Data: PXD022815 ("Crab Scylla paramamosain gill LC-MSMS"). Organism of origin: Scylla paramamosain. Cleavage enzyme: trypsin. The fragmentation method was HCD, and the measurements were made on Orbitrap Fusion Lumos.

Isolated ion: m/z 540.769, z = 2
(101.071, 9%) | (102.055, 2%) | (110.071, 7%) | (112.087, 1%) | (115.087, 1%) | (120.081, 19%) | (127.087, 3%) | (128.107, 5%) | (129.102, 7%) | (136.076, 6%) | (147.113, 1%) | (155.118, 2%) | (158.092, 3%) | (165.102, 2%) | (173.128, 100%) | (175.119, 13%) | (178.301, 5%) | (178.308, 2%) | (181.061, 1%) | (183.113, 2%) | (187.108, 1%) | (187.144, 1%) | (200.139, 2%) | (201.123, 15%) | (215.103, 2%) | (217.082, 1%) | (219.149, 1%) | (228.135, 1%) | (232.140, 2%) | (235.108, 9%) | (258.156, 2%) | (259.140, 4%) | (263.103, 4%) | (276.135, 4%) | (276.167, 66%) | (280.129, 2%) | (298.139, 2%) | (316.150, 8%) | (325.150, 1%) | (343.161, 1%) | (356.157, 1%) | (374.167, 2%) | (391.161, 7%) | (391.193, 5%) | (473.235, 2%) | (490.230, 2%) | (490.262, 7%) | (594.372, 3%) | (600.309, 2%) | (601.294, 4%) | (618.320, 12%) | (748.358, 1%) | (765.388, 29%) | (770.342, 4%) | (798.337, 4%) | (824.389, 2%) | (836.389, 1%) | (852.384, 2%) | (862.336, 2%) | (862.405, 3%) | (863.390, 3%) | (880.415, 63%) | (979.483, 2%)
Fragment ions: 175.119: y1 +R, 276.167: y2 +T, 391.193: y3 +D, 490.262: y4 +V, 618.320: y5 +Q, 765.388: y6 +F, 880.415: y7 +D, 979.483: y8 +V, 201.123: b2 +TV, 316.150: b3 +D, 158.092: y1-17, 258.156: y2-18, 259.140: y2-17, 374.167: y3-17, 473.235: y4-17, 600.309: y5-18, 601.294: y5-17, 748.358: y6-17, 862.405: y7-18, 863.390: y7-17, 183.113: b2-18, 298.139: b3-18, 173.128: a2, 187.108: internal VD-28, 200.139: internal QV-28, 215.103: internal VD, 217.082: internal DT, 228.135: internal QV, 235.108: internal DF-28, 263.103: internal DF, 276.135: internal FQ, 343.161: internal QVD, 391.161: internal DFQ, 490.230: internal VDFQ, 101.071: imm(Q), 112.087: imm(R-17), 120.081: imm(F)
Suggested sequence: TVDFQVDTR 99%
Calculated monoisotopic mass: 1079.5247 Da
Intensity explained: 85%
Bonds covered: 8 of 8
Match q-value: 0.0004
Source protein: Calponin-homology (CH) domain-containing protein (O3P69_012876, A0AAW0TUK1)
Position in protein: 684-692
Precursor neutral mass: 1079.523 Da
Order not shown by the fragments: none